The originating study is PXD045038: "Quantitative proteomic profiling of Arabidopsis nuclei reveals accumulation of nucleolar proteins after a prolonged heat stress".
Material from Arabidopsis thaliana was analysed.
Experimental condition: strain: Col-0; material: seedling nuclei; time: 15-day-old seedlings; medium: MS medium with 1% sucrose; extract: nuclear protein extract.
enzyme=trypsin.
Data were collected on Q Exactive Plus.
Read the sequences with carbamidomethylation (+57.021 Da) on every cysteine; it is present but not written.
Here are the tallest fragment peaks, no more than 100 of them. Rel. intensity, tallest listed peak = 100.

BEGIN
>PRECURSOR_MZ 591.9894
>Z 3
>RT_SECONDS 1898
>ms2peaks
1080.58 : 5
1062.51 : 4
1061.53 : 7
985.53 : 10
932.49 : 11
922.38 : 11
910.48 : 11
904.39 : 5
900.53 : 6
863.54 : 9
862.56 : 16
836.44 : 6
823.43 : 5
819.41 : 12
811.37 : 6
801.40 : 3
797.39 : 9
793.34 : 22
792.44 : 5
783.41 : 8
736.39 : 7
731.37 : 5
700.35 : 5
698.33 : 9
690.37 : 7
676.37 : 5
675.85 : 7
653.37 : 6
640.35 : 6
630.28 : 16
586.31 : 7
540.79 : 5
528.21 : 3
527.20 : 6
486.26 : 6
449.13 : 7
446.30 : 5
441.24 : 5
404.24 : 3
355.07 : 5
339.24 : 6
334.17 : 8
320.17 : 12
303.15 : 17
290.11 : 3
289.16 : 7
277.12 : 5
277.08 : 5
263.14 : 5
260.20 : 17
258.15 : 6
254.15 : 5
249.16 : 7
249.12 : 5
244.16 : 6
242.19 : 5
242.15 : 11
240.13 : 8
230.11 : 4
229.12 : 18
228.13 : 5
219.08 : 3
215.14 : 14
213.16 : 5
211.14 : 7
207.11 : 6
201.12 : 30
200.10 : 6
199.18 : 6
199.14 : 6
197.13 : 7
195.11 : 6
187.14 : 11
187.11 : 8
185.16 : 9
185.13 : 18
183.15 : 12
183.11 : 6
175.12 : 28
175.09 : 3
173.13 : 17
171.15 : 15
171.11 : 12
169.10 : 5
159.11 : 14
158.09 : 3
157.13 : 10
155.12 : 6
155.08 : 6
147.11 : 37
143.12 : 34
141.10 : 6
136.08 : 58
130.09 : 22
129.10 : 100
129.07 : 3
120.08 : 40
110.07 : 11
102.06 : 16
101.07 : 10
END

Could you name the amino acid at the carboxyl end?
K = lysine.

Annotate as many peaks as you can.
| m/z | ion |
|---|---|
| 147.11 | y1 +K |
| 260.20 | y2 +L |
| 446.30 | y4 +SV |
| 690.37 | y6 +ED |
| 819.41 | y7 +E |
| 932.49 | y8 +I |
| 1061.53 | y9 +E |
| 823.43 | y14 2+ |
| 258.15 | b2 +KE |
| 486.26 | b4 +EV |
| 129.10 | y1-H2O |
| 130.09 | y1-NH3 |
| 242.19 | y2-H2O |
| 215.14 | y4-NH3 2+ |
| 801.40 | y7-H2O |
| 240.13 | b2-H2O |
| 586.31 | parent-NH3 3+ |
| 102.06 | immonium E |

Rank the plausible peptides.
KEEVKVEIEEDSVLK [99%]

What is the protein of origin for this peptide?
17.6 kDa class I heat shock protein 2 (HSP17.6B, Q9ZW31), residues 68 to 82.

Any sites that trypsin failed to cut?
The enzyme failed to cut after K1 and K5, giving a count of 2.

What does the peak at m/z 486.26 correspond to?
It is b4 at m/z 486.26: the first 4 residues (KEEV), charge 1+.